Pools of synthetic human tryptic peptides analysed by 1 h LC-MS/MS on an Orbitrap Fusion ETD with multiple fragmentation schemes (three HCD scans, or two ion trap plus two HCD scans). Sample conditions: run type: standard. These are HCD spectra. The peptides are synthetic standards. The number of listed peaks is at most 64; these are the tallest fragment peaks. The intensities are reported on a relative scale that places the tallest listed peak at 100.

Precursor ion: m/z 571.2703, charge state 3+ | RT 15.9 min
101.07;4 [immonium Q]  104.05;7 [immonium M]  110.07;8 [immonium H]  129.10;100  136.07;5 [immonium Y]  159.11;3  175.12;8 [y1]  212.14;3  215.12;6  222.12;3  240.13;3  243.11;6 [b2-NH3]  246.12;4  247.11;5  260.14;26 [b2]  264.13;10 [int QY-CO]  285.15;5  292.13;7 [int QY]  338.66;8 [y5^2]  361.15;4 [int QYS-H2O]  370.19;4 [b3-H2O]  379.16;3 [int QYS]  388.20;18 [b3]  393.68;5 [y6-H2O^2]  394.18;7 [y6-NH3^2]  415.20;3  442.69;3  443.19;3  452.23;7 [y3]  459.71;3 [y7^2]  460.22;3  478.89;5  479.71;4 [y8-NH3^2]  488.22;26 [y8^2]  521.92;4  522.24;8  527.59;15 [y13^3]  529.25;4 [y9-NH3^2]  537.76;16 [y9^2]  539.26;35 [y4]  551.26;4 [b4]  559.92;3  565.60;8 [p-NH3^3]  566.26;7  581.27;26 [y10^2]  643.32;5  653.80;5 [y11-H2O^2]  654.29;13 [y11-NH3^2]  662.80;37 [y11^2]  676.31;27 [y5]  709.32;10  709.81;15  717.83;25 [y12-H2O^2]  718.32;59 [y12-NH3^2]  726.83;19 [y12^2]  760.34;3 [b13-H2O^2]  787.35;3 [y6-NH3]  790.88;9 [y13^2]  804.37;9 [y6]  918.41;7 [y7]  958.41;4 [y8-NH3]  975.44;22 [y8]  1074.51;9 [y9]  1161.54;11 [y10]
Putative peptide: MKQYSVGNQHSNYR
Confidence: 99%
Error: -0.3 ppm | Intensity explained: 73% | Bond coverage: 12 of 13 | Residues whose order the peaks leave open: N12-Y13